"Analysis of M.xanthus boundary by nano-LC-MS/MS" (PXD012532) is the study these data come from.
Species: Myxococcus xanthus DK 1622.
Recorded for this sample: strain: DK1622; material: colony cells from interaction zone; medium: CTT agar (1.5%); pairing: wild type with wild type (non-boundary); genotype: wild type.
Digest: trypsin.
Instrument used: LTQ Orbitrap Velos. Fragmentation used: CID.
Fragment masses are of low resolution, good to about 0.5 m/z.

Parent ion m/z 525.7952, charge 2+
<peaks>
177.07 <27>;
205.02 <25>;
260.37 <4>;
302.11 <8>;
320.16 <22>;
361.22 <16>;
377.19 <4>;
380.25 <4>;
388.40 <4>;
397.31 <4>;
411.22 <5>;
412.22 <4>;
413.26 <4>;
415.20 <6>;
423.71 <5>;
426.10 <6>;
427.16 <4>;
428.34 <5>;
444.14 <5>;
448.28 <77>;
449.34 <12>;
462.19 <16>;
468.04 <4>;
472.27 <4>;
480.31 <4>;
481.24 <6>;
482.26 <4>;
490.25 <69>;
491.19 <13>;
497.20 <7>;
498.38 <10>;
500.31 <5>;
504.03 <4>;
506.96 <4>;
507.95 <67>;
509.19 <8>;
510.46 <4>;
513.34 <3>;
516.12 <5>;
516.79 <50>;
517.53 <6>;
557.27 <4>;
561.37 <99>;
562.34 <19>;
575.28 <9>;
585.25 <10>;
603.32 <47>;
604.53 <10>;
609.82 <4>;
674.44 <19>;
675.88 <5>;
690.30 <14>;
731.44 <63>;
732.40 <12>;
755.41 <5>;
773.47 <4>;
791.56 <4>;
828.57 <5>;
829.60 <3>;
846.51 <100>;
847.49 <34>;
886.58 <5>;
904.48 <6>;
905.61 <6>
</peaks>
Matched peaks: [(177.07, "a2"), (205.02, "b2"), (302.11, "b3-18"), (320.16, "b3"), (361.22, "y3"), (377.19, "b4"), (423.71, "y8^2"), (448.28, "y4"), (449.34, "y4 13C"), (462.19, "a5"), (472.27, "b5-18"), (490.25, "b5"), (491.19, "b5 13C"), (516.79, "p-18^2"), (561.37, "y5"), (562.34, "y5 13C"), (575.28, "a6"), (585.25, "b6-18"), (603.32, "b6"), (674.44, "y6"), (690.30, "b7"), (731.44, "y7"), (732.40, "y7 13C"), (773.47, "b8-18"), (828.57, "y8-18"), (829.60, "y8-18 13C"), (846.51, "y8"), (847.49, "y8 13C"), (904.48, "b9")]
Assignment: GFDGLLSTLK, almost certain
Modified residues: none | Calculated mass: 1049.5757 Da | Mass error: +0.1 ppm | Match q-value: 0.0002 | Order not fixed by the main ion series: G1-F2, T8-L9